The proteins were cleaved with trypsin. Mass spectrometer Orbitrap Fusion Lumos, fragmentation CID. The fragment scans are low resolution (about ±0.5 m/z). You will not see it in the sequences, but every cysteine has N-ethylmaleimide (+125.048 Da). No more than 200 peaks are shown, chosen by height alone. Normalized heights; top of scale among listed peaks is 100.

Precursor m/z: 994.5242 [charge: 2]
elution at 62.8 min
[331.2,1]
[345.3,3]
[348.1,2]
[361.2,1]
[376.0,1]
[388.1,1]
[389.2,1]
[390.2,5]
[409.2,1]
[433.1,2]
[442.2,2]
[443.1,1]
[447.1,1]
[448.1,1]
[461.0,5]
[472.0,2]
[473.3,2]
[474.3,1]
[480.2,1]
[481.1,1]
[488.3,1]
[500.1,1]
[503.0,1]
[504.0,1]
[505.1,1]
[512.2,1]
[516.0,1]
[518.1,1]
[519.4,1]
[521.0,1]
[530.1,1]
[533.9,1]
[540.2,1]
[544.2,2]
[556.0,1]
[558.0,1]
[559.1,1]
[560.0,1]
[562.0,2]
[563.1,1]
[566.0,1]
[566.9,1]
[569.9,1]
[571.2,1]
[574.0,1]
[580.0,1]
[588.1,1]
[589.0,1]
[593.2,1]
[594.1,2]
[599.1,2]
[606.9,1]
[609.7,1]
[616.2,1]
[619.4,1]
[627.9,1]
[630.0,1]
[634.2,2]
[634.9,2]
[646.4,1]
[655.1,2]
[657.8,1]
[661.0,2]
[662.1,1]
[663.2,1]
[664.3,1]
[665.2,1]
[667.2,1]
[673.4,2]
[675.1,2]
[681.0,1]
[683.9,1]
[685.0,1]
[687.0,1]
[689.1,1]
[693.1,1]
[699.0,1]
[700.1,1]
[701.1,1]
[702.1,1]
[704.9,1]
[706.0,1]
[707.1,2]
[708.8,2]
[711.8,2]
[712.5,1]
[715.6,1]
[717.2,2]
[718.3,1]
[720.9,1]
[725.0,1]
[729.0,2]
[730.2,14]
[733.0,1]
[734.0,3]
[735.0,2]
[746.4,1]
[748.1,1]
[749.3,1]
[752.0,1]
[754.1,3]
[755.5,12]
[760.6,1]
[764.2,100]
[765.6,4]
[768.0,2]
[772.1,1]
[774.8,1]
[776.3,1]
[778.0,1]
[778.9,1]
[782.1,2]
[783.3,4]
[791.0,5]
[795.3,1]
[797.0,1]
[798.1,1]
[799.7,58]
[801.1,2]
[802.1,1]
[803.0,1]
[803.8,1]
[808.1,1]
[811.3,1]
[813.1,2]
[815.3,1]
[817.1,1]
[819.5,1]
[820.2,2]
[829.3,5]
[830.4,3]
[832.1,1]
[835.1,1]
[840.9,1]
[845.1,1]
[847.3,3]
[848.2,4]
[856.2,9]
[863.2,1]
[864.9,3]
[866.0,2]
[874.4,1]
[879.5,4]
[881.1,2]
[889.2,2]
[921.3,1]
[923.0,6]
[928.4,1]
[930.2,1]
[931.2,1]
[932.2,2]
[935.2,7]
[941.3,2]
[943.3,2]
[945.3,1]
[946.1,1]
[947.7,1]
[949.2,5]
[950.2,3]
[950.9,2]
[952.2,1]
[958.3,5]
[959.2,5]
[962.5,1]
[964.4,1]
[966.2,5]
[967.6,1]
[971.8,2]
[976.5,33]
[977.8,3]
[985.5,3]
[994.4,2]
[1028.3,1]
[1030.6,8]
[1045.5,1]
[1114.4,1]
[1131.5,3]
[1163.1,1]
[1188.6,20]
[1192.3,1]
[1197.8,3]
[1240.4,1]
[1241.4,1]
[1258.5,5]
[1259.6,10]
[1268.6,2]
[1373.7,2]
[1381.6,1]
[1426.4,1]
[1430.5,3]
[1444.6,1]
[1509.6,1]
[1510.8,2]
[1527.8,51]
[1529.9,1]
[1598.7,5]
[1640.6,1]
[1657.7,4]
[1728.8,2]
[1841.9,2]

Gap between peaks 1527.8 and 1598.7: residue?
The gap equals 70.9 and corresponds to alanine (A), which has a residue mass of 71.0.

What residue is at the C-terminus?
K, that is, lysine.

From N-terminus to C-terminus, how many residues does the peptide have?
20 residues.

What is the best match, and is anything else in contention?
1. LYIAPGNAGTSNVGENVAIK (0.99)

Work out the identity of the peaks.
y16++ (764.2) | y17++ (799.7) | y16 (1527.8) | y12 (1188.6) | y7 (730.2) | y16-H2O++ (755.5) | y13 (1259.6) | y18++ (856.2) | y10 (1030.6) | b10 (958.3) | b13 (1258.5) | b4 (461.0) | y17 (1598.7) | b3 (390.2) | b8-NH3 (783.3) | b17 (1657.7) | precursor-H2O++ (985.5) | y9 (943.3) | b10-NH3 (941.3) | y16-NH3 (1510.8) | a4 (433.1)

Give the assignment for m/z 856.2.
The peak at m/z 856.2 is assigned to y18++, which represents the last 18 residues (IAPGNAGTSNVGENVAIK), charge 2+.

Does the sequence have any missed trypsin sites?
Missed cleavages: none.

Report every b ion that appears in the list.
b3, b4, b10, b13 and b17.